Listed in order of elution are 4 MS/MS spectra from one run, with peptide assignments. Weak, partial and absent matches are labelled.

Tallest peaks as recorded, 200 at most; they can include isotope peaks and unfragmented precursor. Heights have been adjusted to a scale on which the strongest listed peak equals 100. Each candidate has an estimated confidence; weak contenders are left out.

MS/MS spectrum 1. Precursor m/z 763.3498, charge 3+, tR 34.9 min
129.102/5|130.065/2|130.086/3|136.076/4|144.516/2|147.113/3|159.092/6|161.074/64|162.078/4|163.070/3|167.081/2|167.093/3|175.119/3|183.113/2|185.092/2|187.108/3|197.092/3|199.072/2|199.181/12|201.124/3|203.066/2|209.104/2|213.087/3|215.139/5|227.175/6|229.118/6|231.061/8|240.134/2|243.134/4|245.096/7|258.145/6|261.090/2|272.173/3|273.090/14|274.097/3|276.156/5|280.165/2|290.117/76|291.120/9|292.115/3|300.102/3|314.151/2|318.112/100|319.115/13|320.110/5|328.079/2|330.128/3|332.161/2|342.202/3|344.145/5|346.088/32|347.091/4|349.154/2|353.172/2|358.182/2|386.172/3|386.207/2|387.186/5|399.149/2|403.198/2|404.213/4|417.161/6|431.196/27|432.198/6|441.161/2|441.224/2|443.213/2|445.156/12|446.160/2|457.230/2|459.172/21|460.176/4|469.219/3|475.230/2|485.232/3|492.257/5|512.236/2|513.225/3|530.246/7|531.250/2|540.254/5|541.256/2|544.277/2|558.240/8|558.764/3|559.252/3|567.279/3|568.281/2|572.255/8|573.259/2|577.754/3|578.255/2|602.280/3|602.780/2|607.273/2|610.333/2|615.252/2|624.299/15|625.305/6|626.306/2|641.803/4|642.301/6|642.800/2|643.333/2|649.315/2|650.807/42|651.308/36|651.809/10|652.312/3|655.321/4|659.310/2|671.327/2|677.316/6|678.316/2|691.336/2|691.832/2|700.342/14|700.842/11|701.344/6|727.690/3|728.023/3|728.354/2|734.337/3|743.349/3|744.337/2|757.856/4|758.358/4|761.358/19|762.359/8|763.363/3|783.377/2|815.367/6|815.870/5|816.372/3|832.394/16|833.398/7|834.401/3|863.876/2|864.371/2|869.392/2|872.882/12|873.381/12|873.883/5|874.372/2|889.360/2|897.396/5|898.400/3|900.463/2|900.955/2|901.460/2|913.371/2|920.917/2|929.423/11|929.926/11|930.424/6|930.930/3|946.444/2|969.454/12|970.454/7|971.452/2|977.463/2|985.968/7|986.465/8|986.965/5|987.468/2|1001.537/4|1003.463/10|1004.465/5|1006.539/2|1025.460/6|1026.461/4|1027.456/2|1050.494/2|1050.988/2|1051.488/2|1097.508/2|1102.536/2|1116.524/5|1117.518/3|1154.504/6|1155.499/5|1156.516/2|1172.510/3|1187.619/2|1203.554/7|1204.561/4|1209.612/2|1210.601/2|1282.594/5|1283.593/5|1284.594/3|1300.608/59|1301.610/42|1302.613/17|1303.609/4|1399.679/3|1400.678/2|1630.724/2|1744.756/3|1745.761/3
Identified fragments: 147.113 = y1; 276.156 = y2; 404.213 = y3; 567.279 = y4; 624.299 = y5; 761.358 = y6; 832.394 = y7; 969.454 = y8; 485.232 = y8 2+; 1116.524 = y9; 558.764 = y9 2+; 1203.554 = y10; 602.280 = y10 2+; 1300.608 = y11; 650.807 = y11 2+; 1399.679 = y12; 700.342 = y12 2+; 757.856 = y13 2+; 815.367 = y14 2+; 1744.756 = y15; 872.882 = y15 2+; 929.423 = y16 2+; 985.968 = y17 2+; 1050.494 = y18 2+; 318.112 = b2; 431.196 = b3; 544.277 = b4; 659.310 = b5; 889.360 = b7; 1172.510 = b10; 129.102 = y1-H2O; 130.086 = y1-NH3; 258.145 = y2-H2O; 386.207 = y3-H2O; 387.186 = y3-NH3; 607.273 = y5-NH3; 743.349 = y6-H2O; 744.337 = y6-NH3; 1282.594 = y11-H2O; 641.803 = y11-H2O 2+; 691.336 = y12-H2O 2+; 863.876 = y15-H2O 2+; 920.917 = y16-NH3 2+; 300.102 = b2-H2O; 1154.504 = b10-H2O; 161.074 = a1; 290.117 = a2; 403.198 = a3; 167.081 = internal-PS-H2O; 185.092 = internal-PS; 199.181 = internal-II-CO; 201.124 = internal-ID-CO; 203.066 = internal-DD-CO; 209.104 = internal-HA; 215.139 = internal-EI-CO; 227.175 = internal-II; 229.118 = internal-ID; 231.061 = internal-DD; 243.134 = internal-EI; 314.151 = internal-PSF-H2O; 330.128 = internal-DDV; 332.161 = internal-PSF; 342.202 = internal-IID; 344.145 = internal-IDD; 346.088 = internal-DDD; 349.154 = internal-GYQ; 445.156 = internal-DDDV; 457.230 = internal-IIDD; 459.172 = internal-IDDD; 469.219 = internal-PSFH; 540.254 = internal-PSFHA; 677.316 = internal-PSFHAH; 136.076 = immonium Y; 162.078 = a1 M+1; 291.120 = a2 M+1; 319.115 = b2 M+1; 347.091 = internal-DDD M+1; 432.198 = b3 M+1; 446.160 = internal-DDDV M+1; 460.176 = internal-IDDD M+1; 541.256 = internal-PSFHA M+1; 568.281 = y4 M+1; 602.780 = y10 2+ M+1; 625.305 = y5 M+1; 626.306 = y5 M+2; 642.301 = y11-H2O 2+ M+1; 642.800 = y11-H2O 2+ M+2; 651.308 = y11 2+ M+1; 651.809 = y11 2+ M+2; 652.312 = y11 2+ M+3; 678.316 = internal-PSFHAH M+1; 691.832 = y12-H2O 2+ M+1; 700.842 = y12 2+ M+1; 701.344 = y12 2+ M+2; 758.358 = y13 2+ M+1; 762.359 = y6 M+1; 763.363 = y6 M+2; 815.870 = y14 2+ M+1; 816.372 = y14 2+ M+2; 833.398 = y7 M+1; 834.401 = y7 M+2; 864.371 = y15-H2O 2+ M+1; 873.381 = y15 2+ M+1; 873.883 = y15 2+ M+2; 929.926 = y16 2+ M+1; 930.424 = y16 2+ M+2; 930.930 = y16 2+ M+3; 970.454 = y8 M+1; 971.452 = y8 M+2; 986.465 = y17 2+ M+1; 986.965 = y17 2+ M+2; 987.468 = y17 2+ M+3; 1050.988 = y18 2+ M+1; 1051.488 = y18 2+ M+2; 1117.518 = y9 M+1; 1155.499 = b10-H2O M+1; 1204.561 = y10 M+1; 1283.593 = y11-H2O M+1; 1284.594 = y11-H2O M+2; 1301.610 = y11 M+1; 1302.613 = y11 M+2; 1303.609 = y11 M+3; 1400.678 = y12 M+1; 1745.761 = y15 M+1
Possible peptides:
- [+57.0215]-MEIIDDDVPSFHAHGYQEK 60%
- ME[+57.0215]IIDDDVPSFHAHGYQEK 10%
Same sequence; the site is what is uncertain.

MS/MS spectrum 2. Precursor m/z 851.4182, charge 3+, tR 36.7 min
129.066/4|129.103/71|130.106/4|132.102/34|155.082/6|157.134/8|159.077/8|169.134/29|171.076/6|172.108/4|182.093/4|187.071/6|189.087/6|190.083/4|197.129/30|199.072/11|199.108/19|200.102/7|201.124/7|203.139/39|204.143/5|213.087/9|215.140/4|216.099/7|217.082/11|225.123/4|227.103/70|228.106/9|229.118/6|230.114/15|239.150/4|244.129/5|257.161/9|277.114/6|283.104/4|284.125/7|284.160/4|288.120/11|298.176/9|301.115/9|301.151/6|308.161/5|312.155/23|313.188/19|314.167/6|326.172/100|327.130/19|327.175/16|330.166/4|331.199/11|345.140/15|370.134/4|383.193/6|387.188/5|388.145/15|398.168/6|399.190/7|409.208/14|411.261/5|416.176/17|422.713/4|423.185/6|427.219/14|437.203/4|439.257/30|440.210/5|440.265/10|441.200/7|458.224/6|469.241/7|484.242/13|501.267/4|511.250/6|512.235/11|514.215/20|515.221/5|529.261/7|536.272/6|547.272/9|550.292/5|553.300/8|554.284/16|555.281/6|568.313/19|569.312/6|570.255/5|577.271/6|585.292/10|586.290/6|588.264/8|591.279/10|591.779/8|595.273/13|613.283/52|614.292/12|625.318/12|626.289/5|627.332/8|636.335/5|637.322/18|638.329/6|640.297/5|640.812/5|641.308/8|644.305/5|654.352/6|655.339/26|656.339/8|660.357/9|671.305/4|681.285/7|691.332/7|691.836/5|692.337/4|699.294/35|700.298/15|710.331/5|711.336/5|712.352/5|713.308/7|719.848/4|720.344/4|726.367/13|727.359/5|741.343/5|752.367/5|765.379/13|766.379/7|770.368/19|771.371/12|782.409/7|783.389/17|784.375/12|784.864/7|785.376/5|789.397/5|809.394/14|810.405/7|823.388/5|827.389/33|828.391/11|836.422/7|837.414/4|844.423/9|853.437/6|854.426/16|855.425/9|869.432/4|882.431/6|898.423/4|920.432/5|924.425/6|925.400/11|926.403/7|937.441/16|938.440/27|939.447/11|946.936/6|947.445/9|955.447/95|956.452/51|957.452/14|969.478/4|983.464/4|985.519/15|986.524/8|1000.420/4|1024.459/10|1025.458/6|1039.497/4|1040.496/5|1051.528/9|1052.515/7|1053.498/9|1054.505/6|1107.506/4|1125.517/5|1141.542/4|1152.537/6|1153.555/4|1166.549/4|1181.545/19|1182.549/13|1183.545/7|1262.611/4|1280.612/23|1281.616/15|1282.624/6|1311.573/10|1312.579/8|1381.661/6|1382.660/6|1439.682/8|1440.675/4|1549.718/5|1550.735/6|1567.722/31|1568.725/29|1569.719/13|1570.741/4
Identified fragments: 132.102 = y1; 203.139 = y2; 331.199 = y3; 547.272 = y5; 660.357 = y6; 789.397 = y7; 985.519 = y9; 129.066 = b2; 257.161 = b3; 469.241 = b5; 568.313 = b6; 655.339 = b7; 770.368 = b8; 827.389 = b9; 955.447 = b10; 1181.545 = b12; 591.279 = b12 2+; 1280.612 = b13; 640.812 = b13 2+; 1381.661 = b14; 691.332 = b14 2+; 719.848 = b15 2+; 1567.722 = b16; 882.431 = b18 2+; 313.188 = y3-H2O; 314.167 = y3-NH3; 529.261 = y5-H2O; 239.150 = b3-H2O; 937.441 = b10-H2O; 1262.611 = b13-H2O; 1549.718 = b16-H2O; 1166.549 = b23-H2O 2+; 1153.555 = a12; 284.125 = internal-GEP; 288.120 = internal-TGE; 301.115 = internal-N[+0.9840]GQ; 301.151 = internal-TQA; 308.161 = internal-PEV-H2O; 312.155 = internal-PDV; 326.172 = internal-PEV; 327.130 = internal-N[+0.9840]TQ-H2O; 330.166 = internal-EVT; 345.140 = internal-N[+0.9840]TQ; 383.193 = internal-GEPV; 387.188 = internal-EVTG; 388.145 = internal-SN[+0.9840]GQ; 398.168 = internal-N[+0.9840]GQP; 399.190 = internal-PDVS; 416.176 = internal-N[+0.9840]TQA; 427.219 = internal-PEVT; 439.257 = internal-PVEL; 458.224 = internal-LN[+0.9840]TQ; 484.242 = internal-PEVTG; 514.215 = internal-PDVSN[+0.9840]; 554.284 = internal-PVELN[+0.9840]; 613.283 = internal-PEVTGE; 204.143 = y2 M+1; 327.175 = internal-PEV M+1; 515.221 = internal-PDVSN[+0.9840] M+1; 569.312 = b6 M+1; 591.779 = b12 2+ M+1; 614.292 = internal-PEVTGE M+1; 641.308 = b13 2+ M+1; 656.339 = b7 M+1; 691.836 = b14 2+ M+1; 692.337 = b14 2+ M+2; 720.344 = b15 2+ M+1; 771.371 = b8 M+1; 828.391 = b9 M+1; 956.452 = b10 M+1; 957.452 = b10 M+2; 986.524 = y9 M+1; 1182.549 = b12 M+1; 1183.545 = b12 M+2; 1281.616 = b13 M+1; 1282.624 = b13 M+2; 1382.660 = b14 M+1; 1568.725 = b16 M+1; 1569.719 = b16 M+2
Possible peptides:
- GAKPDVSN[+0.9840]GQPEVTGEPVELN[+0.9840]TQAL 95%
Explained intensity: 52%
Backbone bonds with an ion: 19 of 24
Protein: Lens fiber major intrinsic protein (MIP, P30301)

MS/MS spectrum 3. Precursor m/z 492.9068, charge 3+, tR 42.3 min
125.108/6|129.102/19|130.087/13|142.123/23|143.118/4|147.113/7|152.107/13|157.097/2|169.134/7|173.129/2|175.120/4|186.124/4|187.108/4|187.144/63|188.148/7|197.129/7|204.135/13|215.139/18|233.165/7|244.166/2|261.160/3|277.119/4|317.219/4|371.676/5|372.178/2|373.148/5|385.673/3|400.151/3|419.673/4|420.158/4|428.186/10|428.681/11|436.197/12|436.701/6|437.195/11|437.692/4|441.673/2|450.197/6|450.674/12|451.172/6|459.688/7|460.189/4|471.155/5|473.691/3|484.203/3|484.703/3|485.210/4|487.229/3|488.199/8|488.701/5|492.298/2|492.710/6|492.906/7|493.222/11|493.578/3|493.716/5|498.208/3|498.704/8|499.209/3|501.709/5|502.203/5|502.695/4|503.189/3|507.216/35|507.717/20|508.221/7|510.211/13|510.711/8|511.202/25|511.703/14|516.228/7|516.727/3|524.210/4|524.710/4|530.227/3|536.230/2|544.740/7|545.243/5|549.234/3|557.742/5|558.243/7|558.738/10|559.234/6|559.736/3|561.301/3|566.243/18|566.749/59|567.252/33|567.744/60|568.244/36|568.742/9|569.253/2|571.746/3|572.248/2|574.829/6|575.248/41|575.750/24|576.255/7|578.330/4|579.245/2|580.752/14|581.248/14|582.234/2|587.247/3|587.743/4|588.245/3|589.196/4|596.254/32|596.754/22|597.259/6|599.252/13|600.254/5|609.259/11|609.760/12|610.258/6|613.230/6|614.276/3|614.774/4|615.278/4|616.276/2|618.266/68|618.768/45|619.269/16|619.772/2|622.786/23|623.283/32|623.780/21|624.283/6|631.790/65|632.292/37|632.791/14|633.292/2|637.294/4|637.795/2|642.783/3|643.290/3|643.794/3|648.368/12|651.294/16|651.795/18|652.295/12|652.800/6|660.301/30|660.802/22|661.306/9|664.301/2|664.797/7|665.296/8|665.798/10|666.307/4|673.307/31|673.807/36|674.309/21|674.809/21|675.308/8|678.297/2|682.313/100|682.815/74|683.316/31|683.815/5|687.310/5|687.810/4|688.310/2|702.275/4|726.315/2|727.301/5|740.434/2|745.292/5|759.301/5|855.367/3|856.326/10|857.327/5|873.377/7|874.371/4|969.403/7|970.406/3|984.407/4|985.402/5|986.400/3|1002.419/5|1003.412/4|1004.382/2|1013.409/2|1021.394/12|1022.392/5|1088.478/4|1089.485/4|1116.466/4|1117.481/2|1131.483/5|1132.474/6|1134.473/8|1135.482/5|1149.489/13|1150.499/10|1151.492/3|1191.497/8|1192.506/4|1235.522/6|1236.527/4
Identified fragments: 147.113 = y1; 204.135 = y2; 317.219 = y3; 578.330 = y5; 1002.419 = y8; 501.709 = y8 2+; 1149.489 = y9; 575.248 = y9 2+; 631.790 = y10 2+; 682.313 = y11 2+; 215.139 = b2; 129.102 = y1-H2O; 130.087 = y1-NH3; 186.124 = y2-H2O; 187.108 = y2-NH3; 561.301 = y5-NH3; 984.407 = y8-H2O; 985.402 = y8-NH3; 1131.483 = y9-H2O; 566.243 = y9-H2O 2+; 622.786 = y10-H2O 2+; 623.283 = y10-NH3 2+; 673.307 = y11-H2O 2+; 673.807 = y11-NH3 2+; 197.129 = b2-H2O; 187.144 = a2; 487.229 = prec-NH3 3+; 492.906 = prec 3+; 188.148 = a2 M+1; 575.750 = y9 2+ M+1; 576.255 = y9 2+ M+2; 623.780 = y10-NH3 2+ M+1; 624.283 = y10-NH3 2+ M+2; 632.292 = y10 2+ M+1; 632.791 = y10 2+ M+2; 633.292 = y10 2+ M+3; 674.309 = y11-NH3 2+ M+1; 674.809 = y11-NH3 2+ M+2; 675.308 = y11-NH3 2+ M+3; 682.815 = y11 2+ M+1; 683.316 = y11 2+ M+2; 683.815 = y11 2+ M+3; 986.400 = y8-NH3 M+1; 1150.499 = y9 M+1; 1151.492 = y9 M+2
Possible peptides:
- LTIFEQENFLGK + a calcium ion in place of two protons (+37.947 Da) (site open) 90%
Protein: Beta-crystallin A4 (CRYBA4, P53673)

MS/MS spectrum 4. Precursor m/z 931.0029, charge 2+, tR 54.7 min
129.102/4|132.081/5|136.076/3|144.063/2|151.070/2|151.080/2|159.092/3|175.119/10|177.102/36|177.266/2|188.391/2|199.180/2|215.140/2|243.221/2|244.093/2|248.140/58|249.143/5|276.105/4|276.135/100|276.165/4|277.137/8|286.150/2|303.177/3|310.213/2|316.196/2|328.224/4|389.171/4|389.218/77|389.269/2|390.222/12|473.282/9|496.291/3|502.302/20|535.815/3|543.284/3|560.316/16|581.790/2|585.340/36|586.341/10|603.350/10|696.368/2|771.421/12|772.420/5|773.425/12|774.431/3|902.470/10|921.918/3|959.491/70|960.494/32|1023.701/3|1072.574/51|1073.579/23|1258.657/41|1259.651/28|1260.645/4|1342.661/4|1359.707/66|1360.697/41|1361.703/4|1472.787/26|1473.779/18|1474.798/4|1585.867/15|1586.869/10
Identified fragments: 175.119 = y1; 303.177 = y2; 473.282 = y4; 560.316 = y5; 773.425 = y7; 902.470 = y8; 959.491 = y9; 1072.574 = y10; 1258.657 = y11; 1359.707 = y12; 1472.787 = y13; 1585.867 = y14; 276.135 = b2; 389.218 = b3; 502.302 = b4; 603.350 = b5; 286.150 = y2-NH3; 543.284 = y5-NH3; 585.340 = b5-H2O; 771.421 = b6-H2O; 177.102 = a1; 248.140 = a2; 215.140 = internal-IT; 244.093 = internal-EN; 310.213 = internal-LIT-H2O; 328.224 = internal-LIT; 159.092 = immonium W; 249.143 = a2 M+1; 277.137 = b2 M+1; 390.222 = b3 M+1; 586.341 = b5-H2O M+1; 772.420 = b6-H2O M+1; 774.431 = y7 M+1; 960.494 = y9 M+1; 1073.579 = y10 M+1; 1259.651 = y11 M+1; 1260.645 = y11 M+2; 1473.779 = y13 M+1; 1586.869 = y14 M+1
Possible peptides:
- [+57.0215]-FALITWIGENVSGLQR 70%

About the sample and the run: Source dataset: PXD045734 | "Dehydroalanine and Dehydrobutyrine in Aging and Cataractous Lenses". Origin (species): Homo sapiens. Recorded for this sample: material: lens fiber cells; extract: urea-insoluble fraction. The protease here was trypsin. MS2 spectra: HCD, acquired on Q Exactive.